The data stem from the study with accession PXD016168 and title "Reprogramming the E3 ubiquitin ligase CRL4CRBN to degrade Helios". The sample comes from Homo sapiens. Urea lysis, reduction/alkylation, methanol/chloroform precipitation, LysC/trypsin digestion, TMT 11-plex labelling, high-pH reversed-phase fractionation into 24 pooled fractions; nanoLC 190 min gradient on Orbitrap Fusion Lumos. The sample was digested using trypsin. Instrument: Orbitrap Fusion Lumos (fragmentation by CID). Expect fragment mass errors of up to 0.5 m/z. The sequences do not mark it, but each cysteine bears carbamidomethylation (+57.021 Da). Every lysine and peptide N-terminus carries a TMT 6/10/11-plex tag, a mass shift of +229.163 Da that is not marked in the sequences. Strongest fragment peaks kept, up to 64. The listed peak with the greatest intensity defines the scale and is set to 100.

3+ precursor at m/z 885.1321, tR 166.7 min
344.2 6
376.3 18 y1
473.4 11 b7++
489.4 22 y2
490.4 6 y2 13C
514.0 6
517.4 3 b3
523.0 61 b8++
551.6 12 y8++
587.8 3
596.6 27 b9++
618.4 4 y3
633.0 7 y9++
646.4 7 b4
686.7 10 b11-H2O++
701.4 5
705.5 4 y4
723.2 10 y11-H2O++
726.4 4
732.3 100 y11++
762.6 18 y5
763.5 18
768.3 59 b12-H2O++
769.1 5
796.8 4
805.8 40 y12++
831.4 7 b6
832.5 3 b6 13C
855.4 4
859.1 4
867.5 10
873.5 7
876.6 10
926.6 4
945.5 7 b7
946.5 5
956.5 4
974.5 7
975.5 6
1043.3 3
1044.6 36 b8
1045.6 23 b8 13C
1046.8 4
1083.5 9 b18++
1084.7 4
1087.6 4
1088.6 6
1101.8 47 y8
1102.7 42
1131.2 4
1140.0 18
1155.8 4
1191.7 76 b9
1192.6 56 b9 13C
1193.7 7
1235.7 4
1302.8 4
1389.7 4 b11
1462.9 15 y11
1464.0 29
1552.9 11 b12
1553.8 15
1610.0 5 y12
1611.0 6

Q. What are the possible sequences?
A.
- ESAEGQNVFPTYPLEGSELK | 99%